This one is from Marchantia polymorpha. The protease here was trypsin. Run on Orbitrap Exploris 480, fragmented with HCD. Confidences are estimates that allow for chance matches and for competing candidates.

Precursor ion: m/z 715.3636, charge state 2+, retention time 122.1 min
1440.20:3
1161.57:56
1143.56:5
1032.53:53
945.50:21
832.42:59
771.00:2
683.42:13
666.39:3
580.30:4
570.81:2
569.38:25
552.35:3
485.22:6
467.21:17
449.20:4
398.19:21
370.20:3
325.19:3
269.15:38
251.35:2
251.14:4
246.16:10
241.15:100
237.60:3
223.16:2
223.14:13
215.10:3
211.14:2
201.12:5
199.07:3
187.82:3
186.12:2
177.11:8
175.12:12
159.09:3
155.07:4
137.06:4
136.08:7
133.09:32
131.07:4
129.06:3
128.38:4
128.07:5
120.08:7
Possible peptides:
  (+26)-ELESIC(mmts)NPIIAR [85%]
Modified residues: an acetaldehyde adduct on the N-terminus and methylthio (MMTS) blocking on C6
Calculated mass: 1428.7105 Da
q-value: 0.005
Labelled peaks:
241.15 → a2
832.42 → y7
1161.57 → y10
1032.53 → y9
269.15 → b2
569.38 → y5
945.50 → y8
398.19 → b3
467.21 → b4-18
683.42 → y6
175.12 → y1
246.16 → y2
485.22 → b4
201.12 → int SI
128.07 → a1
1143.56 → y10-18
251.14 → b2-18
580.30 → b5-18
666.39 → y6-17
325.19 → int NPI
552.35 → y5-17
370.20 → a3
211.14 → int PI